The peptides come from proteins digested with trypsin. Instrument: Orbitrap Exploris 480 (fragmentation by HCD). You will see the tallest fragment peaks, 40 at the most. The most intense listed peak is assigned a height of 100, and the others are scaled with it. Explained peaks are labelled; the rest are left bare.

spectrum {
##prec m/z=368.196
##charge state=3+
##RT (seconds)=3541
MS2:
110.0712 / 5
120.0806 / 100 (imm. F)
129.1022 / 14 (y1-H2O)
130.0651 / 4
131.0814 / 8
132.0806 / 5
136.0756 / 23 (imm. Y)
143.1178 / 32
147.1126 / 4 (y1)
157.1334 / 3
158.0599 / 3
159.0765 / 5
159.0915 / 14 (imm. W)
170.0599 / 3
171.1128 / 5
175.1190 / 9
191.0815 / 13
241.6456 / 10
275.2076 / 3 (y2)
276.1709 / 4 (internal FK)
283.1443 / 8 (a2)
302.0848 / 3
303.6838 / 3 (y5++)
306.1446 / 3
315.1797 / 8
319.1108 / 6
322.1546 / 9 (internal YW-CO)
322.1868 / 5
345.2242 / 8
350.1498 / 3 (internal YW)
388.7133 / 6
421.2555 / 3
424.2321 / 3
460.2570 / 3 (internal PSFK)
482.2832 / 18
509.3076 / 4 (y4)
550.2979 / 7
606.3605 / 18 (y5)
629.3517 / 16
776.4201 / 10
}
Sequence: FYWPSFKK
Estimated probability: 0.98
Mods: none
Elemental formula: C58H75N11O11
Theoretical neutral mass: 1101.5648 Da
Share of listed intensity explained: 51%
Cleavages seen: 4 of 7
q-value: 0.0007
Neutral mass: 1101.566 Da